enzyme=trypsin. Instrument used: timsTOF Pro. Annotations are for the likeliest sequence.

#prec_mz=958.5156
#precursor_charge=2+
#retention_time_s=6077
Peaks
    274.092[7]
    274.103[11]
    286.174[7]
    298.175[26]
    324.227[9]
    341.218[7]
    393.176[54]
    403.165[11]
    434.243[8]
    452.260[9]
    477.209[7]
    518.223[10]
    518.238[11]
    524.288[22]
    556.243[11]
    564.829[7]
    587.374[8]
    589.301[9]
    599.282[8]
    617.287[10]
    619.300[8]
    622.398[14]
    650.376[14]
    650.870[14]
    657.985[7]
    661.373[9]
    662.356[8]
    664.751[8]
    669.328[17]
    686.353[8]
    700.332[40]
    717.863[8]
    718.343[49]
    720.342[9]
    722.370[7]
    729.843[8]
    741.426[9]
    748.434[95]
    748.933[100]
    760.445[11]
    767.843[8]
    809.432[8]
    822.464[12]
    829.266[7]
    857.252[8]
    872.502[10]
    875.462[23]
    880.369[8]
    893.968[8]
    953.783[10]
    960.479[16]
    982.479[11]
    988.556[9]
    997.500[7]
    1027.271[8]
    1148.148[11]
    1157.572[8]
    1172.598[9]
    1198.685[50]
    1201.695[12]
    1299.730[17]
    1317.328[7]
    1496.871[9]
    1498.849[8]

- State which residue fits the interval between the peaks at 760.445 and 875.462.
  Taking the difference yields 115.017, in agreement with aspartate (D), residue mass 115.027.

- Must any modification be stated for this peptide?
  No, nothing to report.

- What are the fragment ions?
  b3 274.103
int PVT 298.175
int PLL 324.227
b4-H2O 403.165
b5 518.223
a6 589.301
b6-H2O 599.282
b6 617.287
y11²⁺ 650.376
y5 661.373
b7-H2O 700.332
b7 718.343
y13²⁺ 748.434
y13²⁺ M+1 748.933
y6 760.445
y7 875.462
y8 988.556
y10 1198.685
y11 1299.730

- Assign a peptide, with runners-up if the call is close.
  ESGFPVTPLLDVLMELR
Confidence: 90%
Other candidates: ESGFPVTPLLDVIMELR - 10%
The sequence fits with Ile and with Leu.

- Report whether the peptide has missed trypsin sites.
  None present.

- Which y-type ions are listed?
  y5, y6, y7, y8, y10, y11 and y13.

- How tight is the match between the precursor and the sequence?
  The deviation from the calculated m/z of 958.5135 is +2.2 ppm.